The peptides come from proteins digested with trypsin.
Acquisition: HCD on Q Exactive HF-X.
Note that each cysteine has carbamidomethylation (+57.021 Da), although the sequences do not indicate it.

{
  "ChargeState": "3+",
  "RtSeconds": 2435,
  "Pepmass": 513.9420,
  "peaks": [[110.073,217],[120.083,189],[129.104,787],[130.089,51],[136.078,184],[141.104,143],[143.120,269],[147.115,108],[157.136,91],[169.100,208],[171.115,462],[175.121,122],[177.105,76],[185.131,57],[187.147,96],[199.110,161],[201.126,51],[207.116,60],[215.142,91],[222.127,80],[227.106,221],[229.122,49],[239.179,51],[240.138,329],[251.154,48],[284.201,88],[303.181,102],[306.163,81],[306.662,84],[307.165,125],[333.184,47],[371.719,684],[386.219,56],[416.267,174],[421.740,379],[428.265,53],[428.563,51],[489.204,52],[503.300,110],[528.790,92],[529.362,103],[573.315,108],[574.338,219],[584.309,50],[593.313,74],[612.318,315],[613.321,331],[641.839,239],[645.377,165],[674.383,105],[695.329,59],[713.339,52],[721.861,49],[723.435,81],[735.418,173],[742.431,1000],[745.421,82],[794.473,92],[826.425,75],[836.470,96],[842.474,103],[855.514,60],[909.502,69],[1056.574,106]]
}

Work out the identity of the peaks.
- 175.121: y1 +R
- 303.181: y3 +GA
- 416.267: y4 +L
- 723.435: y7 +GHI
- 794.473: y8 +A
- 909.502: y9 +D
- 1056.574: y10 +F
- 528.790: y10++
- 593.313: y11++ +E
- 641.839: y12++ +P
- 584.309: y11-H2O++
- 240.138: b2-H2O
- 169.100: b3-H2O++
- 489.204: internal PEFD
- 110.073: immonium H
- 120.083: immonium F

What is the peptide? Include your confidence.
  EKPEFDAGHILGAR: 99%
Likely interfering peptide: AVIPAAGLGTR, charge 2, m/z 513.32; its peaks: b2 171.115, b3 284.201, y5 503.300, y6 574.338, y7 645.377, y8 742.431, y9 855.514